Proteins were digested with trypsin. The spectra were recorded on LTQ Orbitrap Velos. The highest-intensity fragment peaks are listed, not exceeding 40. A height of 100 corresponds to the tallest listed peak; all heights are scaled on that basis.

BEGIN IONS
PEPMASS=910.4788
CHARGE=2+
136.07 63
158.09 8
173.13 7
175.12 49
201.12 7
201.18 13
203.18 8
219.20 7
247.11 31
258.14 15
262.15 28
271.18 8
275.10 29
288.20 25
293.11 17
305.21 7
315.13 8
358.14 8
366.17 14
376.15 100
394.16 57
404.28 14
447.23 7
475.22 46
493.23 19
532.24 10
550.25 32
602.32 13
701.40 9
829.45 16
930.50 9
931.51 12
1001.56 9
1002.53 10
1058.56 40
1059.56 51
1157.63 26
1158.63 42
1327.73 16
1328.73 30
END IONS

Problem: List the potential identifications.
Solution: [+42.0106]-SYTVGIVGATGAVGQEIR
Confidence: 0.99
Close rivals: none in contention

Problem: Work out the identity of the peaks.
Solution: y1 175.12, y2 288.20, y5 602.32, y6 701.40, y8 829.45, y9 930.50, y11 1058.56, y12 1157.63, y14 1327.73, b2 293.11, b3 394.16, b4 493.23, b5 550.25, y1-NH3 158.09, y2-NH3 271.18, b2-H2O 275.10, b3-H2O 376.15, b4-H2O 475.22, b5-H2O 532.24, a3 366.17, int. TV-CO 173.13, int. TV 201.12, int. TVG 258.14, int. GQE 315.13, immonium Y 136.07, y11 isotope 1059.56

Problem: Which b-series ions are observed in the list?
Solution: b2, b3, b4 and b5.

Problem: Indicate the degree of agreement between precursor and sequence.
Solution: The theoretical value, m/z 910.4811, yields a relative error of -2.5 ppm.

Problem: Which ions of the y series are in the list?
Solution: y1, y2, y5, y6, y8, y9, y11, y12 and y14.

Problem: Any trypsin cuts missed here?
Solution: Count: 0.